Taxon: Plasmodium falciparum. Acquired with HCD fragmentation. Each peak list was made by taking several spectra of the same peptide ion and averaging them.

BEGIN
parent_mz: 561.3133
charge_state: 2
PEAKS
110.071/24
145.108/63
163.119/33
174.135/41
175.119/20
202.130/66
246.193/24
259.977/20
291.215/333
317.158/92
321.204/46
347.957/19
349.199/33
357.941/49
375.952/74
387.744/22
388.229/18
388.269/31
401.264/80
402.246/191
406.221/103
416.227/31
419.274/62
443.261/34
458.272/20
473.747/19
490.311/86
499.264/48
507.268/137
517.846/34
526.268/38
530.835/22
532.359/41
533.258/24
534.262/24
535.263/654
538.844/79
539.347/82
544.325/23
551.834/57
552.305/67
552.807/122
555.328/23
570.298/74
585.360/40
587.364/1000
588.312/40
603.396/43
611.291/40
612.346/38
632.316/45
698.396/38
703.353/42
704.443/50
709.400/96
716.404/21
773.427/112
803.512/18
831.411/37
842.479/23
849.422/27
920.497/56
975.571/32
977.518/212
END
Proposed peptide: [+144.1021]-GFGEPAQK[+144.1021]
Assignment confidence: 0.99
Also possible: none
Modifications: an iTRAQ 4-plex tag on the N-terminus and an iTRAQ 4-plex tag on K8 | Matched intensity: 64% | Order not shown by the fragments: none
Peak annotations:
ion	m/z
intact tag	145.108
a1	174.135
b1	202.130
y1	291.215
a2	321.204
b2	349.199
y2-H2O	401.264
y2-NH3	402.246
b3	406.221
y2	419.274
y3	490.311
a4	507.268
b4	535.263
precursor-H2O^2+	552.305
y4	587.364
b5	632.316
y5-H2O	698.396
b6	703.353
y5	716.404
y6	773.427
b7	831.411
y7	920.497